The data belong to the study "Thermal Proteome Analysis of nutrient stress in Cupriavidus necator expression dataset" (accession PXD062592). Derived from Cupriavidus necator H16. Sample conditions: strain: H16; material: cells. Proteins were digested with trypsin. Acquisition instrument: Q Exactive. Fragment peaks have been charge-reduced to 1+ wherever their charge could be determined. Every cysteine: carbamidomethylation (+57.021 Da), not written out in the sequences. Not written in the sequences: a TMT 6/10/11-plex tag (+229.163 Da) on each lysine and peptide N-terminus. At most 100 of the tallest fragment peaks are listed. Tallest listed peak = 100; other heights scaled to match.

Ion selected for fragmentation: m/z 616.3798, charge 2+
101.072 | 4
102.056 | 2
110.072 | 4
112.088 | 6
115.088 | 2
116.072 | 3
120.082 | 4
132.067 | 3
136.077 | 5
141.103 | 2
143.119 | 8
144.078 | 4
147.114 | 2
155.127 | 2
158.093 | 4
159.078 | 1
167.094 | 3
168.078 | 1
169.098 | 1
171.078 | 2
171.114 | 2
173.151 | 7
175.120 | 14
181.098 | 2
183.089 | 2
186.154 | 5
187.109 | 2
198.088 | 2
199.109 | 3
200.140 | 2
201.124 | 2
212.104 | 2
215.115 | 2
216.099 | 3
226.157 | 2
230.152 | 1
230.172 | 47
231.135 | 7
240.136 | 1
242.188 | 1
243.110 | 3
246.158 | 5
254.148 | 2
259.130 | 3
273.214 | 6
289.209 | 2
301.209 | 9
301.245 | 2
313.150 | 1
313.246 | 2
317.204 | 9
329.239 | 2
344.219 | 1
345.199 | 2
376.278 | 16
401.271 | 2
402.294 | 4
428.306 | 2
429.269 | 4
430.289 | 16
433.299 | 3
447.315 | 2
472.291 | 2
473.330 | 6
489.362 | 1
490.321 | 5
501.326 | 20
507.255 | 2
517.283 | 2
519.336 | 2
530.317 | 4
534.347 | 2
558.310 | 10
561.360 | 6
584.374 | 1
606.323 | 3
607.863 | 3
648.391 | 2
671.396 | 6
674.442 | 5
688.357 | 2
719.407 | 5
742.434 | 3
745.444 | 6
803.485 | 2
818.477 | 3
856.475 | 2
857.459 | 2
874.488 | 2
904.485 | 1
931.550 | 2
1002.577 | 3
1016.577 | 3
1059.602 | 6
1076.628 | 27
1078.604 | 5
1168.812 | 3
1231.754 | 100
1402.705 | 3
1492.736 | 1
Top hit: AQEIANK - fairly high
Chemical formula: C48[13C]8H96N12[15N]2O16
Matched intensity: 44%
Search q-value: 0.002
Protein match: C-type cytochrome (H16_A3570, Q0K5U3)
Order not fixed by the main ion series: none
Fragment annotation:
101.072: imm(Q)
102.056: imm(E)
230.172: intact tag
273.214: a(1)
301.209: b(1)
376.278: y(1)
401.271: a(2)
429.269: b(2)
490.321: y(2)
530.317: a(3)
558.310: b(3)
561.360: y(3)
607.863: precursor-NH3^2
671.396: b(4)
674.442: y(4)
742.434: b(5)
803.485: y(5)
856.475: b(6)
931.550: y(6)
1231.754: precursor